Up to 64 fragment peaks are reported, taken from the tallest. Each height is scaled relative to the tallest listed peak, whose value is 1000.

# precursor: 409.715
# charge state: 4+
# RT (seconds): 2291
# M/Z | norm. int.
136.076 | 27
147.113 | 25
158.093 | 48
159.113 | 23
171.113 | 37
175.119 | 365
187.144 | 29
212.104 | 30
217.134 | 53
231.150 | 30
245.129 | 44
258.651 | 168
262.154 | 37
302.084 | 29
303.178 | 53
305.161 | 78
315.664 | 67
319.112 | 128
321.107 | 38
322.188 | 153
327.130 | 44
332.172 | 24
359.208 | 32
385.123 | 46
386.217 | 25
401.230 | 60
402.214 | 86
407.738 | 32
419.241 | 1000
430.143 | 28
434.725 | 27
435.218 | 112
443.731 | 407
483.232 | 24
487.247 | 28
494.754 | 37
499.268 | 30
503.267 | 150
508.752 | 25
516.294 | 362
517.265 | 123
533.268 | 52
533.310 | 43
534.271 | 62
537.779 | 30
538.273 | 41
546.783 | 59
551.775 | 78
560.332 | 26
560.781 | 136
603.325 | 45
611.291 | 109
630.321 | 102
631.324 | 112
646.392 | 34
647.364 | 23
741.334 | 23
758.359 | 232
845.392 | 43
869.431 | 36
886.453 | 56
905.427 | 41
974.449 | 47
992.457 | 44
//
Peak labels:
y1 +R: 175.119
y2 +F: 322.188
y3 +P: 419.241
y4 +P: 516.294
y4++: 258.651
y5 +S: 603.325
b4: 560.332
b6++ +PN: 386.217
b7 +D: 886.453
b7++: 443.731
b8++ +F: 517.265
b9++ +S: 560.781
y1-NH3: 158.093
y2-NH3: 305.161
y3-H2O: 401.230
y3-NH3: 402.214
y4-NH3: 499.268
b7-NH3: 869.431
b7-H2O++: 434.725
b7-NH3++: 435.218
b8-NH3++: 508.752
b9-H2O++: 551.775
internal PN: 212.104
internal PF-CO: 217.134
internal PF: 245.129
internal PND: 327.130
internal RPND: 483.232
Interpretation: KFQRPNDFSPPFR
Confidence in the match: 99%
Modified residues: none
Molecular formula: C76H110N22O19
Theoretical neutral mass: 1634.8318 Da
Backbone bonds with an ion: 8 of 12
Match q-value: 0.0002
Protein match: Glutamate receptor ionotropic, NMDA 2B (Grin2b, Q01097)
Measured neutral mass: 1634.831 Da
Residues whose order the peaks leave open: K1-R4, P5-N6

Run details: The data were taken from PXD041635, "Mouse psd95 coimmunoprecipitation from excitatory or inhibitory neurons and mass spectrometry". The biological material was derived from Mus musculus. Recorded for this sample: genotype: PSD95-GFP knock-in, Cre in vGAT inhibitory neurons; neuron type: inhibitory; extract: GFP nanobody pull-down of PSD95 complexes. Peptides were generated by digestion with trypsin. Instrument: LTQ; fragmentation: HCD.